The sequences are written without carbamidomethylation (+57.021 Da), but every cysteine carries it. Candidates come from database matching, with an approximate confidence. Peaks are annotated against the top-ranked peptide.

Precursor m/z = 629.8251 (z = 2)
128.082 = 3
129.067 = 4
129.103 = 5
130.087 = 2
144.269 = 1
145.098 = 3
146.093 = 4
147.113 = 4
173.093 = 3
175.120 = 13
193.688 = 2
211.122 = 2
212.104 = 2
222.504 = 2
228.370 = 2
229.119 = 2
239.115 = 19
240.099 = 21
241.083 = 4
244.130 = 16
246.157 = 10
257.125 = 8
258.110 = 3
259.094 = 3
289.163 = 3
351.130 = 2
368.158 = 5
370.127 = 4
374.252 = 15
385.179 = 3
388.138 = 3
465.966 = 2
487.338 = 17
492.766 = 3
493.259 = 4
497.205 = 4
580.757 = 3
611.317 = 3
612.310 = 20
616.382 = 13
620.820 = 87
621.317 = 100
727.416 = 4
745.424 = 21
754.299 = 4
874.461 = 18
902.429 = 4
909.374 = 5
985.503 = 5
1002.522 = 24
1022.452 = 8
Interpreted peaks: 175.120 y1+ +R, 246.157 y2+ +A, 374.252 y3+ +K, 487.338 y4+ +I, 616.382 y5+ +E, 745.424 y6+ +E, 874.461 y7+ +E, 1002.522 y8+ +Q, 257.125 b2+ +QQ, 385.179 b3+ +Q, 727.416 y6-H2O+, 985.503 y8-NH3+, 492.766 y8-H2O++, 493.259 y8-NH3++, 239.115 b2-H2O+, 240.099 b2-NH3+, 368.158 b3-NH3+, 497.205 b4-NH3+, 754.299 b6-H2O+, 620.820 prec-H2O++, 621.317 prec-NH3++, 241.083 internal EE-H2O, 258.110 internal QE, 259.094 internal EE, 370.127 internal EEE-H2O, 388.138 internal EEE
Assignment: QQQEEEIKAR
Estimated confidence: confident, 99%
PTMs: none
Formula: C51H87N17O20
Calculated monoisotopic mass: 1257.6313 Da
Explained intensity: 79%
Bonds covered: 8 of 9
From protein: KN motif and ankyrin repeat domain-containing protein 4 (KANK4, Q5T7N3)
Species: Homo sapiens
Measured neutral mass: 1257.636 Da
Order taken from the database: none

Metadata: Species sampled: Homo sapiens. Ions fragmented via HCD.